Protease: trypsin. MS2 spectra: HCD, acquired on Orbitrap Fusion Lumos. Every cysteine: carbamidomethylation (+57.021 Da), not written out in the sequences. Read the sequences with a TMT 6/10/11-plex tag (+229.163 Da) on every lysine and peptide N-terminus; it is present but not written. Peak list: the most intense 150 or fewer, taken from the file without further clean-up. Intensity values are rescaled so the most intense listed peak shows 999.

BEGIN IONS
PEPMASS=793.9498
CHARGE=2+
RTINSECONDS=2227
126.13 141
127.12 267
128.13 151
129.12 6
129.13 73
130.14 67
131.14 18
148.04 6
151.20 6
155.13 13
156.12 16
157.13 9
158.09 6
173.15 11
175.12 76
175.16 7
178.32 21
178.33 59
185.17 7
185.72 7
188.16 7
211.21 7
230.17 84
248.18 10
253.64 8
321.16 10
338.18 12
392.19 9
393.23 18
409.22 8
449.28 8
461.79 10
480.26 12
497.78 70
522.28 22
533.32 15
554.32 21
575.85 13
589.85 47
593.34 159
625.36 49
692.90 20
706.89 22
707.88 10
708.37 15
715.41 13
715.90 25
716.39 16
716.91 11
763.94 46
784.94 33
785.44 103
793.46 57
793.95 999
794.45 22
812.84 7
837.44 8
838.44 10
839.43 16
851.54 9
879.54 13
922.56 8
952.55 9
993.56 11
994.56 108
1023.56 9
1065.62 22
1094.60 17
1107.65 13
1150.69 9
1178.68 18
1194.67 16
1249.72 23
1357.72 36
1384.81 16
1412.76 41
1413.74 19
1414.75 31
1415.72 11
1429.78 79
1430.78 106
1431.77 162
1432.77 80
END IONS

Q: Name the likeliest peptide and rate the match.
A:
1. YEKDIAAYR 0.99

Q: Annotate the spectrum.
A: 126.13 (reporter ion), 127.12 (reporter ion), 128.13 (reporter ion), 129.13 (reporter ion), 130.14 (reporter ion), 131.14 (reporter ion), 158.09 (y1-NH3), 175.12 (y1), 230.17 (intact tag), 321.16 (y2-NH3), 338.18 (y2), 392.19 (y3-NH3), 393.23 (b1), 409.22 (y3), 480.26 (y4), 497.78 (b4++), 522.28 (b2), 533.32 (y7++), 554.32 (b5++), 589.85 (b6++), 593.34 (y5), 625.36 (b7++), 706.89 (b8++), 708.37 (y6), 784.94 (parent-H2O++), 785.44 (parent-NH3++), 793.95 (parent++), 794.45 (parent++ 13C), 851.54 (a3), 879.54 (b3), 994.56 (b4), 1065.62 (y7), 1107.65 (b5), 1150.69 (a6), 1178.68 (b6), 1194.67 (y8), 1249.72 (b7)